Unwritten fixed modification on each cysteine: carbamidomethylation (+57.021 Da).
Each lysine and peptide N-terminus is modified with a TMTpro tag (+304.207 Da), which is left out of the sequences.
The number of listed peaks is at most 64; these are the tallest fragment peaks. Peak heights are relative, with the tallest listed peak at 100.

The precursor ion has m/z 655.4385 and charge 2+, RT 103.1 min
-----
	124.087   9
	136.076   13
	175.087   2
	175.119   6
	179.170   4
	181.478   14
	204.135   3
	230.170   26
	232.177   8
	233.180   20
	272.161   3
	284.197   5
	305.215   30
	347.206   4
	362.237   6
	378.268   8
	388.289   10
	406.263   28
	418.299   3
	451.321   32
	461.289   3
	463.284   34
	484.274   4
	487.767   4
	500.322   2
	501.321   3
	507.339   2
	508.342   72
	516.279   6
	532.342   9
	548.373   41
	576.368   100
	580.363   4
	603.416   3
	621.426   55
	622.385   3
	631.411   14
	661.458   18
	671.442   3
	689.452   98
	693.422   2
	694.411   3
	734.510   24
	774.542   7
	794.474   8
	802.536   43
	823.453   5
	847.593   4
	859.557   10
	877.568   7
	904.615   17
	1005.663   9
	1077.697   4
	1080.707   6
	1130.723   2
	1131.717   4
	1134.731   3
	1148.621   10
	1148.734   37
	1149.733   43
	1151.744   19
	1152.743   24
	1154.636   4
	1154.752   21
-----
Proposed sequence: TGLIIGK
How sure: leaning
Not ruled out: TGLLLGK - doubtful
These differ only by I and L, which have the same mass.
Ion assignments, assuming the first: 284.197 internal GLI, 305.215 cleaved tag, 378.268 a1, 406.263 b1, 451.321 y1, 463.284 b2, 508.342 y2, 548.373 a3, 576.368 b3, 603.416 y3-H2O, 621.426 y3, 661.458 a4, 671.442 b4-H2O, 689.452 b4, 734.510 y4, 774.542 a5, 802.536 b5, 847.593 y5, 859.557 b6, 904.615 y6
Likely interfering peptide: INVYYNEAAGNK (3+), giving 532.342 b2, 622.385 y3, 631.411 b3, 693.422 y4, 794.474 b4

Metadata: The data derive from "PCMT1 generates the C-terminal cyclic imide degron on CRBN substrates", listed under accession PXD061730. Organisms in this study: Homo sapiens and Mus musculus. Digestion: trypsin. Run on Orbitrap Eclipse, fragmented with HCD.